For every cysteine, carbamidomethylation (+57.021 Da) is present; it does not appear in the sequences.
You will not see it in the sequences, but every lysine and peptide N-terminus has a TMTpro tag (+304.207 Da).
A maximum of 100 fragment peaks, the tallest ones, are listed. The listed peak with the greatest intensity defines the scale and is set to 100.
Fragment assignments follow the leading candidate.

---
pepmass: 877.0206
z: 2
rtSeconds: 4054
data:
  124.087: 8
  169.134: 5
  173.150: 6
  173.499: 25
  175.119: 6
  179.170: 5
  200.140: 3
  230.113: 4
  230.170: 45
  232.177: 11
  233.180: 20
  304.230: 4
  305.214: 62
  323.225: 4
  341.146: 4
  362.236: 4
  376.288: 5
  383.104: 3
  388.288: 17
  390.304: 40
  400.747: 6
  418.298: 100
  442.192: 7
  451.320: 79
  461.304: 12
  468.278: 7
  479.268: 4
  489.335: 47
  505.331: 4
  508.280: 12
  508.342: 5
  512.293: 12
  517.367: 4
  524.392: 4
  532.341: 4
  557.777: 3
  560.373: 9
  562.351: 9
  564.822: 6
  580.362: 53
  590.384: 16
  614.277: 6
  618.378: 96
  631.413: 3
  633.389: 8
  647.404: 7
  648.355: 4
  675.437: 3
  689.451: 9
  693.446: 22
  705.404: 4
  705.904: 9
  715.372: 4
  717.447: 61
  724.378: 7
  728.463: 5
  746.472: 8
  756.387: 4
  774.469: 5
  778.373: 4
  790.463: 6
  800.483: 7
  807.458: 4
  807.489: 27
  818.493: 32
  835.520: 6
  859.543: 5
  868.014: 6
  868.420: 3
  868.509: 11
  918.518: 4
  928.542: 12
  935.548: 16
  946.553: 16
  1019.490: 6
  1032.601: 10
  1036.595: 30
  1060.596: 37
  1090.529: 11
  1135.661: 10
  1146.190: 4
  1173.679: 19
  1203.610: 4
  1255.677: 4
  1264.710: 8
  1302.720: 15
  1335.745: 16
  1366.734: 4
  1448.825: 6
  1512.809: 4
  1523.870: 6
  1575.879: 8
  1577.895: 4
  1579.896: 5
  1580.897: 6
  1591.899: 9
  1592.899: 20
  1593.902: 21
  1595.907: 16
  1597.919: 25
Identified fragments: y1 at 451.320, y2 at 580.362, y3 at 693.446, y4 at 807.489, y5 at 935.548, y5++ at 468.278, y6 at 1036.595, y7 at 1135.661, y8 at 1264.710, y9 at 1335.745, b1 at 418.298, b2 at 489.335, b3 at 618.378, b4 at 717.447, b5 at 818.493, b6 at 946.553, b7 at 1060.596, b8 at 1173.679, b9 at 1302.720, y2-H2O at 562.351, y3-H2O at 675.437, y4-NH3 at 790.463, y5-NH3 at 918.518, b5-H2O at 800.483, b6-H2O at 928.542, a1 at 390.304, a3 at 590.384, a4 at 689.451, a7 at 1032.601, precursor-H2O++ at 868.014, precursor-NH3++ at 868.509, TQ internal at 230.113, cleaved tag at 305.214
Peptide: LAEVTQNIEK
Confidence: 0.99
Mods: only the fixed ones | Theoretical neutral mass: 1752.0278 Da | Matched intensity: 63% | Bonds covered: 9 of 9 | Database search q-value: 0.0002 | Protein match: Formin-binding protein 1 (Fnbp1, Q8R511) | Position in protein: 457-466 | Species: Rattus norvegicus | Observed mass: 1752.027 Da | Order taken from the database: none

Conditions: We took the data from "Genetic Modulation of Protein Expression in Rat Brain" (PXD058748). The sample originates from Rattus norvegicus. Experimental condition: material: whole brain. Protease: trypsin. Data were collected with HCD fragmentation on Orbitrap Fusion.